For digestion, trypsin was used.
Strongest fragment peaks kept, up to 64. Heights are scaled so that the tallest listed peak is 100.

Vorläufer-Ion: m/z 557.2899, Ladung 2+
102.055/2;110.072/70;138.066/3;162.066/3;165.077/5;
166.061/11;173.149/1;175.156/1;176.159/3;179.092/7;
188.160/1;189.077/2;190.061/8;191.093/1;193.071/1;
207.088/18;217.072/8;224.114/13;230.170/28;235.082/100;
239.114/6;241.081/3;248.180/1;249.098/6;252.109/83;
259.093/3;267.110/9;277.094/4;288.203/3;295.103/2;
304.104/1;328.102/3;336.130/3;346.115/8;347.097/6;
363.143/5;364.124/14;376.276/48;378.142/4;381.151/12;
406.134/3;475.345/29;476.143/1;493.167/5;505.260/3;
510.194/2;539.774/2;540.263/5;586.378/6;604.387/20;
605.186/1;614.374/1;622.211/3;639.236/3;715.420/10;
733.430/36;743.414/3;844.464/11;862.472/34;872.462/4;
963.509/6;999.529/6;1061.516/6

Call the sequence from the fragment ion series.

With a charge of 2+, the precursor at m/z 557.2899 amounts to 1112.565 Da as a neutral molecule.

Stepping through the y ions from the C-terminus, beginning from water plus a proton (19.018):
y1 376.276: +357.258 = K(+229.16)
y2 475.345: +99.069 = V
y3 604.387: +129.042 = E
y4 733.430: +129.043 = E
y5 862.472: +129.042 = E
y6 999.529: +137.057 = H
Beyond the last y ion, up to the whole peptide (MH+): 114.04 = N

The b ions, taken from the N-terminus, build up from a proton (1.007):
b2 252.109: +251.102 = a gap (could be H + N, in either order)
b3 381.151: +129.042 = E
b4 510.194: +129.043 = E
b5 639.236: +129.042 = E
Mass difference, last b ion to MH+ minus H2O: 456.33 = a gap (could be K(+229.16) + V, in either order)

Answer: the peptide is NHEEEVK[TMT6plex], with calculated mass 1112.566 Da.

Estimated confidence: 99%
Marked peaks:
102.055 → imm E
110.072 → imm H
224.114 → a2
230.170 → whole tag
235.082 → b2-NH3
239.114 → internal-HE-CO
241.081 → internal-EE-H2O
249.098 → internal-HE-H2O
252.109 → b2
259.093 → internal-EE
267.110 → internal-HE
363.143 → b3-H2O
364.124 → b3-NH3
376.276 → y1
381.151 → b3
475.345 → y2
493.167 → b4-NH3
510.194 → b4
586.378 → y3-H2O
604.387 → y3
622.211 → b5-NH3
639.236 → b5
715.420 → y4-H2O
733.430 → y4
844.464 → y5-H2O
862.472 → y5
999.529 → y6